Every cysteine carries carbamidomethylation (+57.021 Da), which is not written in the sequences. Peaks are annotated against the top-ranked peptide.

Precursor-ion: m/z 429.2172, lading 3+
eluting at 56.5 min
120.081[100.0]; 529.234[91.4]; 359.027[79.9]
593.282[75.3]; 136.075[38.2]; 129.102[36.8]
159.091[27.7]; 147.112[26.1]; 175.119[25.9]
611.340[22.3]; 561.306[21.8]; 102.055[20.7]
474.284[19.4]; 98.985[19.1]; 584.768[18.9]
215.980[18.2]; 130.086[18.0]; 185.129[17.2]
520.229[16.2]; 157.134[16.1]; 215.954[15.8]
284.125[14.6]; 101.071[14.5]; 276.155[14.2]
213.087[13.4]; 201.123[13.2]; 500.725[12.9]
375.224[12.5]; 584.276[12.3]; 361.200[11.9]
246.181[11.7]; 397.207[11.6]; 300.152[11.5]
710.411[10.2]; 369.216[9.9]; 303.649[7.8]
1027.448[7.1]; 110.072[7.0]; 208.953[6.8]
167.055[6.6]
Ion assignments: [(147.112, "y1 +K"), (276.155, "y2 +E"), (375.224, "y3 +V"), (561.306, "y4 +W"), (284.125, "b3 +APD"), (397.207, "b4 +I"), (129.102, "y1-H2O"), (130.086, "y1-NH3"), (101.071, "Q immonium"), (102.055, "E immonium"), (159.091, "W immonium")]
Rank 1: APDIQEAWVEK
Match confidence: 0.99
Other possibilities: none found
Modified residues: none
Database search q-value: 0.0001
Protein match: ABC transporter permease (IGS65_003815, A0AAX1K4F8)
Residues: 86-96
Protein's organism: Streptococcus mutans
Precursor neutral mass: 1284.630 Da
Residues whose order the peaks leave open: A1-D3, Q5-A7

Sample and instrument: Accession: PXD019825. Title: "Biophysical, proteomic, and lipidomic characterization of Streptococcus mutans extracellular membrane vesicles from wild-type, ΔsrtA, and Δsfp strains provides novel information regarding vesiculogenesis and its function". Organism of origin: Streptococcus mutans serotype C. The sample: material: cytoplasmic membrane; medium: Terleckyj defined medium; genotype: srtA deletion. Digestion of the proteins employed trypsin. Recorded on Q Exactive HF.